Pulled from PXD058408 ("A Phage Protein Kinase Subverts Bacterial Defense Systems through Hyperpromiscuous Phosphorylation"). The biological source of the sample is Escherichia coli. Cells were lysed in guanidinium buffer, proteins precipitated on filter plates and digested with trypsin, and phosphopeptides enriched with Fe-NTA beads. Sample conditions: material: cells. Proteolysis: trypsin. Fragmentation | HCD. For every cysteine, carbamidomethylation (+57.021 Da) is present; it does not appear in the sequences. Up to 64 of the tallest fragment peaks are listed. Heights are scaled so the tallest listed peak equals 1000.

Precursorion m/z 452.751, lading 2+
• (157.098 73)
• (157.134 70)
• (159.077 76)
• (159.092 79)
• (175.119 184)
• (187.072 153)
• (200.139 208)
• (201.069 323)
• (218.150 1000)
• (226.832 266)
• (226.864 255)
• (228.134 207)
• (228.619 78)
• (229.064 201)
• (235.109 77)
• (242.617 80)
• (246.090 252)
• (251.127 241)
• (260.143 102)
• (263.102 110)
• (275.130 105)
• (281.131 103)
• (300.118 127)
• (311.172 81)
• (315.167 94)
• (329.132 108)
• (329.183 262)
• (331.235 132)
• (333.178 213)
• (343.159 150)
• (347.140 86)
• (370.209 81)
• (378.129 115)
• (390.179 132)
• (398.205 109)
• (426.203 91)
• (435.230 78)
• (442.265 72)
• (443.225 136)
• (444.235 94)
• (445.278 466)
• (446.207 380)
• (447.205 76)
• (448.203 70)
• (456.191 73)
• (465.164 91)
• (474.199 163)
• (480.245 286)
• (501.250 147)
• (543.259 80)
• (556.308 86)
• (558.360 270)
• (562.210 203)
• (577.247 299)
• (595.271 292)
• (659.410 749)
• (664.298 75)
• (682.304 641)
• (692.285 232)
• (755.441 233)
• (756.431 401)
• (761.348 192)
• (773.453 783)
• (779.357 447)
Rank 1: MNTINIAK
Certainty: 99%
Theoretical neutral mass: 903.4848 Da
Explained intensity: 42%
Bond coverage: 6 of 7
Measured neutral mass: 903.487 Da
Residues whose order the peaks leave open: A7-K8
Interpreted peaks: 218.150 (y2 +AK), 331.235 (y3 +I), 445.278 (y4 +N), 558.360 (y5 +I), 659.410 (y6 +T), 773.453 (y7 +N), 246.090 (b2 +MN), 347.140 (b3 +T), 200.139 (y2-H2O), 755.441 (y7-H2O), 756.431 (y7-NH3), 229.064 (b2-NH3), 329.132 (b3-H2O), 444.235 (precursor-NH3++), 311.172 (int NTI-H2O), 329.183 (int NTI), 442.265 (int TINI), 443.225 (int NTIN)